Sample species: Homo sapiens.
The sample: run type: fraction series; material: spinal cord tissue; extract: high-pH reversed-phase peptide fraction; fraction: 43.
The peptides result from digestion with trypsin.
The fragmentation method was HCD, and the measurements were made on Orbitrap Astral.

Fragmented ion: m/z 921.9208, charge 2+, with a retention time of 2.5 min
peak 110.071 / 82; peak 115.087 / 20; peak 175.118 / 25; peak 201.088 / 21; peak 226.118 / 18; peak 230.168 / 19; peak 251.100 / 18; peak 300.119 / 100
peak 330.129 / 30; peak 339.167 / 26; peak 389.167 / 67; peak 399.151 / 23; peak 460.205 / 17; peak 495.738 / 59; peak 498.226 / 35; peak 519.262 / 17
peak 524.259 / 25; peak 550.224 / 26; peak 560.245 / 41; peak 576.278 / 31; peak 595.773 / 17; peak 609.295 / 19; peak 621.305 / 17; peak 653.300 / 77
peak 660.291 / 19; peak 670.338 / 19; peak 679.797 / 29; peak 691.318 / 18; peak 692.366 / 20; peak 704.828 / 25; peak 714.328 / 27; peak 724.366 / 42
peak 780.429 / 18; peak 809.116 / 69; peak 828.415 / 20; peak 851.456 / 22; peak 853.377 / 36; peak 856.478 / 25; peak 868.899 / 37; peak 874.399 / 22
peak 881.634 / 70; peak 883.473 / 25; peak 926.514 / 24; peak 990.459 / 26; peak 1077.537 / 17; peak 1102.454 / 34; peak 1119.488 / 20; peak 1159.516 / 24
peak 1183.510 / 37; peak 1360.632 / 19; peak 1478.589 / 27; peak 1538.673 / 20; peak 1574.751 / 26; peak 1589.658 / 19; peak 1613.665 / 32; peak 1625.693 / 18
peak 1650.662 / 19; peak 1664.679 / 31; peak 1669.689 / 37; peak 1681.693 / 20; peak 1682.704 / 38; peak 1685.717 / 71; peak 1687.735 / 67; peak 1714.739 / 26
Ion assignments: 175.118 y_1 +R; 524.259 y_3 +WY; 653.300 y_4 +E; 853.377 y_6 +AE; 1119.488 y_8 +HE; 560.245 y_8²⁺; 724.366 b_4; 990.459 b_6 +HE; 495.738 b_6²⁺; 595.773 b_8²⁺ +AE; 660.291 b_9²⁺ +E; 1102.454 y_8-NH3; 330.129 int(EAE); 110.071 imm(H)
What it could be:
#1 [+304.2071]-SSNMHEAEEWYR - 55%
Measured neutral mass: 1841.827 Da